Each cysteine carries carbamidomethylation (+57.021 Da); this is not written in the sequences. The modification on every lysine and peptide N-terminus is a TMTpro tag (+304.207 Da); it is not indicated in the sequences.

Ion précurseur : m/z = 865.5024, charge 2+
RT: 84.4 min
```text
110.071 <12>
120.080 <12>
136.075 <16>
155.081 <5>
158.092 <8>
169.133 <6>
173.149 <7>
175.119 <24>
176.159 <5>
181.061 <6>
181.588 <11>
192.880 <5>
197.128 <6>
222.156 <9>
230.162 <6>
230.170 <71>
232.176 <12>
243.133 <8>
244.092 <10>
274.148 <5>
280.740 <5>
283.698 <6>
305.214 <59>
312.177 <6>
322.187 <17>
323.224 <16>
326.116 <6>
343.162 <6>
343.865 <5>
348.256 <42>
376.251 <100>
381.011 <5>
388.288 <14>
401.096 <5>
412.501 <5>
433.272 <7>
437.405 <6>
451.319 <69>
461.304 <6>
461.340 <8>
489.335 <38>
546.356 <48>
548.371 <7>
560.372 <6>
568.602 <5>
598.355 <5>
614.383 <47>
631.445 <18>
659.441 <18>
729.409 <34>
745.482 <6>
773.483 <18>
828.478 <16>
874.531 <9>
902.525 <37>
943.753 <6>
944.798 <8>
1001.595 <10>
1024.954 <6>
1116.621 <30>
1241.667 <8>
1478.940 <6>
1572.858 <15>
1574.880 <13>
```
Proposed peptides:
* ALGLNEVDYK (near certain)
PTMs: only the fixed ones
Formula: C66[13C]14H130N14[15N]4O23
Monoisotopic mass: 1728.9907 Da
Mass error: -0.3 ppm
Intensity explained: 61%
Protein match: Unconventional myosin-VI (Myo6, Q64331)
Residues: 741-750
Measured neutral mass: 1728.990 Da
Order not shown by the fragments: none
What each peak is:
ion	m/z
y1	451.32
y2	614.38
y3	729.41
y4	828.48
y8	1241.67
b1	376.25
b2	489.34
b3	546.36
b4	659.44
b5	773.48
b6	902.53
b7	1001.60
b8	1116.62
a1	348.26
a2	461.34
a4	631.45
a6	874.53
internal NE	244.09
internal NEV	343.16
imm Y	136.08
intact tag	305.21

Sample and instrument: The specimen is from Mus musculus. Sample details: material: chondrocytes; extract: total protein (unenriched); fraction: 06. Cleaved with trypsin. Instrument for these spectra: Orbitrap Fusion Lumos.